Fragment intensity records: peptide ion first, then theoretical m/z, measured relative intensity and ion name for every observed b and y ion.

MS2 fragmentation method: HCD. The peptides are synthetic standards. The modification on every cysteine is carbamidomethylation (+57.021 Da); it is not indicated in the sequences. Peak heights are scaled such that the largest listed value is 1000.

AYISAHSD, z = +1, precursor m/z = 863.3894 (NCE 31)
235.108, 240 = b2
348.192, 100 = b3
358.136, 1000 = y3
429.173, 220 = y4
435.224, 70 = b4
506.261, 90 = b5
516.205, 430 = y5
629.289, 130 = y6
643.320, 370 = b6
730.352, 250 = b7

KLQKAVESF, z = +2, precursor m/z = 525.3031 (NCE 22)
166.086, 390 = y1
242.186, 220 = b2
253.118, 950 = y2
334.726, 20 = b6(2+)
370.245, 230 = b3
382.161, 320 = y3
399.248, 330 = b7(2+)
442.764, 1000 = b8(2+)
461.256, 60 = y8(2+)
481.229, 90 = y4
498.340, 180 = b4
552.266, 70 = y5
569.377, 150 = b5
668.445, 520 = b6
680.361, 230 = y6
797.488, 810 = b7
808.420, 440 = y7
884.520, 160 = b8
921.504, 780 = y8

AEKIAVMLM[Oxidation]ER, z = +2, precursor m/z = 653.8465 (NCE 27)
175.119, 110 = y1
201.087, 50 = b2
304.162, 10 = y2
329.182, 200 = b3
442.266, 530 = b4
451.197, 70 = y3
513.303, 200 = b5
553.807, 480 = y9(2+)
564.281, 150 = y4
612.372, 110 = b6
618.328, 80 = y10(2+)
695.321, 350 = y5
743.412, 60 = b7
794.390, 370 = y6
856.496, 20 = b8
865.427, 1000 = y7
978.511, 500 = y8
1106.606, 60 = y9